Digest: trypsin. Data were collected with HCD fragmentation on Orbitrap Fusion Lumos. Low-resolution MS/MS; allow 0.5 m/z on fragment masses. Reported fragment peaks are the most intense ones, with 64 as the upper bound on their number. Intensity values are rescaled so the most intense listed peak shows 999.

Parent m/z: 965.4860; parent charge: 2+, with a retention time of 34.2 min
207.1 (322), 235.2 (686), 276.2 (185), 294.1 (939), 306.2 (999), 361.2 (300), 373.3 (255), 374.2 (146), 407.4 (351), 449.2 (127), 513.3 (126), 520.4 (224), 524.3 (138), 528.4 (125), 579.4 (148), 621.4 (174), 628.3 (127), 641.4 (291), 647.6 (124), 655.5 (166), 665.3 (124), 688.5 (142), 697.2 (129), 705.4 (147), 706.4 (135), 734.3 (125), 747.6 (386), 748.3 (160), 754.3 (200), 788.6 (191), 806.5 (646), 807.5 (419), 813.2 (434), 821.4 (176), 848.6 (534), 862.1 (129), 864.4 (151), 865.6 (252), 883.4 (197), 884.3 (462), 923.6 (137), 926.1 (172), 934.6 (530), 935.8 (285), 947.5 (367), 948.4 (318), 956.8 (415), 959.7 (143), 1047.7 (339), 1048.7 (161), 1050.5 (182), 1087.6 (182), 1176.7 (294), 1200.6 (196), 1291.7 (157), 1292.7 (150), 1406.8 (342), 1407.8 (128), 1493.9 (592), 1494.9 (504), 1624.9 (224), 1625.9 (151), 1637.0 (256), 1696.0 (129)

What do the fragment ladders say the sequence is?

The neutral mass is 1928.957 Da for the 2+ precursor at m/z 965.4860.

y ladder, starting at 19.018 for water plus a proton, read from the C-terminus:
y2 294.1: +275.1 = a gap, perhaps F + K/Q, or K/Q + M(+15.99)
y3 407.4: +113.3 = L/I
y4 520.4: +113.0 = L/I
y5 621.4: +101.0 = T
y7 806.5: +185.1 = a gap, perhaps A + N, or G + K/Q
y8 934.6: +128.1 = K/Q
y9 1047.7: +113.1 = L/I
y10 1176.7: +129.0 = E
y11 1291.7: +115.0 = D
y12 1406.8: +115.1 = D
y13 1493.9: +87.1 = S
y14 1624.9: +131.0 = M
y15 1696.0: +71.1 = A
Last y -> MH+ (whole peptide): 234.0 = an unresolved gap

b series, N-terminal end first, starting from the mass of a proton (1.007):
b(n) 235.2: +234.2 = an unresolved gap
b(n) 306.2: +71.0 = A
b(n) 524.3: +218.1 = a gap, perhaps A + F, or A + M(+15.99), or C + D, or M + S
b(n) 754.3: +230.0 = a gap, perhaps D + D, or E + T, or M + V
b(n) 883.4: +129.1 = E
b(n) 1637.0: +753.6 = an unresolved gap
Interval from the last b ion to the full peptide (MH+ less H2O): 275.0 = a gap, perhaps F + K/Q, or K/Q + M(+15.99)

These steps get as far as [234.2 Da]AMSDDEL(K/Q)[185.1 Da]TLL[275.1 Da], leaving the gaps open. I and L are not distinguished.

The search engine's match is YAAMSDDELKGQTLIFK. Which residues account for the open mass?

234.2 = YA (calculated 234.100)
185.1 = GQ (calculated 185.080)
275.1 = FK (calculated 275.163)
The whole peptide comes to 1928.955 Da, against 1928.957 measured.

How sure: 99%
Assignments: 207.1 -> a2, 235.2 -> b2, 276.2 -> y2-H2O, 294.1 -> y2, 306.2 -> b3, 407.4 -> y3, 520.4 -> y4, 524.3 -> b5, 621.4 -> y5, 655.5 -> b12²⁺, 747.6 -> y13²⁺, 754.3 -> b7, 806.5 -> y7, 807.5 -> y7 isotope, 813.2 -> y14²⁺, 848.6 -> y15²⁺, 883.4 -> b8, 884.3 -> y16²⁺, 934.6 -> y8, 956.8 -> precursor-H2O²⁺, 1047.7 -> y9, 1048.7 -> y9 isotope, 1176.7 -> y10, 1291.7 -> y11, 1292.7 -> y11 isotope, 1406.8 -> y12, 1407.8 -> y12 isotope, 1493.9 -> y13, 1494.9 -> y13 isotope, 1624.9 -> y14, 1625.9 -> y14 isotope, 1637.0 -> b15, 1696.0 -> y15